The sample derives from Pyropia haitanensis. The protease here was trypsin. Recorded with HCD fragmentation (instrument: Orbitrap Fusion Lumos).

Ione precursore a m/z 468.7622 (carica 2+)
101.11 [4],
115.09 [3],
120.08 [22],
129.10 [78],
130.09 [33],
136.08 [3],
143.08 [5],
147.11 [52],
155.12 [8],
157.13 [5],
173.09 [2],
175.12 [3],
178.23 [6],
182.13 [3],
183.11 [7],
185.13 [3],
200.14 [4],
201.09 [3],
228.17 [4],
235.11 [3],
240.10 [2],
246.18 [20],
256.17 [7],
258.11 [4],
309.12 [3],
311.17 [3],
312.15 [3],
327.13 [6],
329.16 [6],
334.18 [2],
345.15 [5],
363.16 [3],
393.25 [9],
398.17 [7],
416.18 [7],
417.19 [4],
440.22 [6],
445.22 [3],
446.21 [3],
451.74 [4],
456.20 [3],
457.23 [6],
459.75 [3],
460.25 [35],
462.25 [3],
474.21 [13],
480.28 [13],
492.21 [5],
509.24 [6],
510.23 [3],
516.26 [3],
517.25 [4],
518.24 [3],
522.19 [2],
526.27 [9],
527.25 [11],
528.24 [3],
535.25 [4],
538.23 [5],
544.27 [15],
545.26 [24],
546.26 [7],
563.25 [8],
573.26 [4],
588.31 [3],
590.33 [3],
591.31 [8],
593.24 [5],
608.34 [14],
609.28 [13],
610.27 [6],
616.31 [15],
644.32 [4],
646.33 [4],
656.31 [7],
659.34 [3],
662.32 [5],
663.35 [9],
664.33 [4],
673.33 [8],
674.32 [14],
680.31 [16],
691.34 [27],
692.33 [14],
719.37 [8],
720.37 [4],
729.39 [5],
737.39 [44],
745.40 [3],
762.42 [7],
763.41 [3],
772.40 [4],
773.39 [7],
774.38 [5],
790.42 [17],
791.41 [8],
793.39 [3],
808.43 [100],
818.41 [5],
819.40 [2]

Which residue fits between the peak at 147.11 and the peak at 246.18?
Here the gap is 99.07, a match for valine (V) with its residue mass of 99.07.

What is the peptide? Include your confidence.
- KAEQSFVK | 99%

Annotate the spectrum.
  101.11 a1
  120.08 Imm-F
  129.10 y1-H2O
  130.09 y1-NH3
  147.11 y1
  173.09 int AE-CO
  182.13 b2-H2O
  183.11 b2-NH3
  200.14 b2
  201.09 int AE
  228.17 y2-H2O
  235.11 int SF
  246.18 y2
  258.11 int EQ
  311.17 b3-H2O
  312.15 b3-NH3
  334.18 int SFV
  393.25 y3
  440.22 b4-NH3
  459.75 precursor-H2O 2+
  460.25 precursor-NH3 2+
  480.28 y4
  492.21 int EQSF
  526.27 b5-H2O
  527.25 b5-NH3
  544.27 b5
  590.33 y5-H2O
  591.31 y5-NH3
  608.34 y5
  663.35 a6
  673.33 b6-H2O
  674.32 b6-NH3
  691.34 b6
  719.37 y6-H2O
  720.37 y6-NH3
  737.39 y6
  762.42 a7
  772.40 b7-H2O
  773.39 b7-NH3
  790.42 b7
  791.41 y7-NH3
  808.43 y7

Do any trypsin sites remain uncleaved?
Missed after K1; count 1.

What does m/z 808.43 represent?
At m/z 808.43: y7, corresponding to the last 7 residues (AEQSFVK), charge 1+.

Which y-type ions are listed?
y1, y2, y3, y4, y5, y6 and y7.

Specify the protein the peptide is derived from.
Uncharacterized protein (I4F81_004361, A0ACC3BUR7, Pyropia yezoensis), residues 336 to 343.